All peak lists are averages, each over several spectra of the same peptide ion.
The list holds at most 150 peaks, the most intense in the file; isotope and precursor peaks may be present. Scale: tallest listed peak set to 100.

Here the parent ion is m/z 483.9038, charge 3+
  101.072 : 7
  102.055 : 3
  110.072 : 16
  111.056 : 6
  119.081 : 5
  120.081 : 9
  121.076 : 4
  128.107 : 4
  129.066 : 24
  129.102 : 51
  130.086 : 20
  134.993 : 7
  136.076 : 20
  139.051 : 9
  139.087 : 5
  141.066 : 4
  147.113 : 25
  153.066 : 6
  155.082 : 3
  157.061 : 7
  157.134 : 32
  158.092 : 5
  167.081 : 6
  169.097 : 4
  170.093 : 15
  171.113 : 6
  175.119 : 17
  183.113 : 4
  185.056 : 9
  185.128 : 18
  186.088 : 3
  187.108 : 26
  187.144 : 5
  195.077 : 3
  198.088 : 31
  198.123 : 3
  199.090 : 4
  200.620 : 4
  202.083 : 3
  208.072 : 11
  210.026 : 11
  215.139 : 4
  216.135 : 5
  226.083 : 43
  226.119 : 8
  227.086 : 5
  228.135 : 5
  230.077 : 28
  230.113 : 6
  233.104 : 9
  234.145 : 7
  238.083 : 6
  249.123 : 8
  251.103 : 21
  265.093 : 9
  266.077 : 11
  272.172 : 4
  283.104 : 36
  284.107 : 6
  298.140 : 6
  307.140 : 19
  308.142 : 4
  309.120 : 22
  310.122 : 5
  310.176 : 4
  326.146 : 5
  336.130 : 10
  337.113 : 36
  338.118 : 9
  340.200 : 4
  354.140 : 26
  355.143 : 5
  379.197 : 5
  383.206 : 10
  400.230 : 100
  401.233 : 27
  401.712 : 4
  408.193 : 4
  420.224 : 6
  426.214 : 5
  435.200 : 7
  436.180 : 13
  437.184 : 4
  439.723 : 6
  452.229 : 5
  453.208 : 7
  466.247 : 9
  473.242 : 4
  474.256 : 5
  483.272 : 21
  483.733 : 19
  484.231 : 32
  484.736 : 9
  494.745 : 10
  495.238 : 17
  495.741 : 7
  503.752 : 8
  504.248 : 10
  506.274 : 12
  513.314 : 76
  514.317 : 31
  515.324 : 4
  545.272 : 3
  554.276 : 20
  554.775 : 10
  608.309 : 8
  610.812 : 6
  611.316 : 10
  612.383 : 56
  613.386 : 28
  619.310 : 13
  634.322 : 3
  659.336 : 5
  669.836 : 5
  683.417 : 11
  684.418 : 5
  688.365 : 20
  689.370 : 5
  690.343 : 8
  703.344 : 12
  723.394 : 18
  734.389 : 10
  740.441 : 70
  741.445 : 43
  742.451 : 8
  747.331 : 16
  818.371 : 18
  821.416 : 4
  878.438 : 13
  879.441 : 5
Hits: {"NN(deam)ITQGSGKEWSK": "about even", "N(deam)NITQGSGKEWSK": "about even"}
Too few site-determining ions to place the modification firmly.
Ions assigned, taking the likeliest candidate:
101.072 imm Q
102.055 imm E
129.102 y1-H2O
130.086 y1-NH3
147.113 y1
202.083 a2
216.135 y2-H2O
230.077 b2
234.145 y2
420.224 y3
439.723 y8^2+
494.745 y9-H2O^2+
495.238 y9-NH3^2+
495.741 y9-NH3^2+ isotope
503.752 y9^2+
545.272 y10-H2O^2+
554.276 y10^2+
554.775 y10^2+ isotope
610.812 y11^2+
734.389 y6
821.416 y7
878.438 y8
879.441 y8 isotope

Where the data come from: Sample origin: Escherichia coli. Fragmented using HCD.